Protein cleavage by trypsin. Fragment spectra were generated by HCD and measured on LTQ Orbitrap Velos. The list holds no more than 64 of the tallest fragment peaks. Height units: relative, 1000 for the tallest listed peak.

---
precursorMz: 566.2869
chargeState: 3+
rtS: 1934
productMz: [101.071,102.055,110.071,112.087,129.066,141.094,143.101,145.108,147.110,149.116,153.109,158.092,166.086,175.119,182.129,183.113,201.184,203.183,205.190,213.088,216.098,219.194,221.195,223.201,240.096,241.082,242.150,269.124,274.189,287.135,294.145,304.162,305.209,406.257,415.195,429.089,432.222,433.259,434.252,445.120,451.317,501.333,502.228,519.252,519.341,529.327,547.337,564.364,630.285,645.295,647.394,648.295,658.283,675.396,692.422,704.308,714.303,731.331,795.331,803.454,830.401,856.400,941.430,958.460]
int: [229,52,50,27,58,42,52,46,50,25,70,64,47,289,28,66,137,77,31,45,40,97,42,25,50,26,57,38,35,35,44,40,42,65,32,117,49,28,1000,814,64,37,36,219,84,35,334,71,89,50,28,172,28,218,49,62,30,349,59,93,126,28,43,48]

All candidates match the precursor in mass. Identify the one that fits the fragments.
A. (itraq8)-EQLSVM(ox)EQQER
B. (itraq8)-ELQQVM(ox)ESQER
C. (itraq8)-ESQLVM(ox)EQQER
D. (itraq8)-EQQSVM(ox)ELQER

Result: B, (itraq8)-ELQQVM(ox)ESQER. b and y ions with a match: 5 for A, 10 for B, 4 for C and 4 for D.

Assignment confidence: high
Annotated peaks:
- b1+, 434.252
- y6-CH4SO+, 731.331
- b2+, 547.337
- y1+, 175.119
- immonium Q, 101.071
- y4+, 519.252
- b3+, 675.396
- y5+, 648.295
- y7-CH4SO+, 830.401
- b4+, 803.454
- y5-H2O+, 630.285
- a2+, 519.341
- a1+, 406.257
- y1-NH3+, 158.092
- y6+, 795.331
- int(LQ), 242.150
- immonium E, 102.055
- y3+, 432.222
- y8-CH4SO+, 958.460
- cleaved tag, 305.209
- int(SQ), 216.098
- y2+, 304.162
- y4-NH3+, 502.228
- y2-NH3+, 287.135
- b2-H2O+, 529.327
- y3-NH3+, 415.195
- immonium R-NH3, 112.087